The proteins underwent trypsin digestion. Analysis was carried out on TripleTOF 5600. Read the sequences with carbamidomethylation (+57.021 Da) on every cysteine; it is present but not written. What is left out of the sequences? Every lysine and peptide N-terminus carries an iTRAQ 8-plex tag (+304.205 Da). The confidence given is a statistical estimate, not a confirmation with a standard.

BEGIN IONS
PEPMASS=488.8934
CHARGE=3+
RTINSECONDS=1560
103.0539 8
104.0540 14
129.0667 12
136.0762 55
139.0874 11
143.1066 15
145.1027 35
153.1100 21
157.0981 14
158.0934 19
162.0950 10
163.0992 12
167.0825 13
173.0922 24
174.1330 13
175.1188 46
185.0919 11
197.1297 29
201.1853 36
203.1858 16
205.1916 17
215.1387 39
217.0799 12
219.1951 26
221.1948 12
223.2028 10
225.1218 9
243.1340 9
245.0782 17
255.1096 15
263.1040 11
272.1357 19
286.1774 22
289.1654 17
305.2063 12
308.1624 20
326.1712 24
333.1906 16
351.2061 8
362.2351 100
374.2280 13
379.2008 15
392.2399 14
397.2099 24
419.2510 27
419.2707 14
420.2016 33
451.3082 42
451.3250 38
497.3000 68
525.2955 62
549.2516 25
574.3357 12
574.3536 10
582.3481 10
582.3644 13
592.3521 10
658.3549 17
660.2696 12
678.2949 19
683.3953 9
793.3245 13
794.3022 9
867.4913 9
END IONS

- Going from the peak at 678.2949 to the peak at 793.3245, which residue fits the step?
  gap=115.0296; residue=aspartate (D); residue mass=115.0269

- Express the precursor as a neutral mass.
  1463.658 Da, obtained as 3 × (m/z − 1.00728).

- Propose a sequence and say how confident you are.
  {"GYFDEEMNR": "99%"}

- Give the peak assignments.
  {"362.2351": "b1", "497.3000": "a2", "525.2955": "b2", "136.0762": "imm(Y)", "175.1188": "y1", "420.2016": "y3", "549.2516": "y4", "678.2949": "y5", "158.0934": "y1-NH3", "272.1357": "y2-NH3", "289.1654": "y2", "104.0540": "imm(M)", "793.3245": "y6", "660.2696": "y5-H2O"}

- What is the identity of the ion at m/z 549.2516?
  That peak, m/z 549.2516, is y4: the last 4 residues (EMNR), charge 1+.

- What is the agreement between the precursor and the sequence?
  Theoretical m/z = 488.8959, thus error = -5.1 ppm.

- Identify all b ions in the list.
  b1 and b2.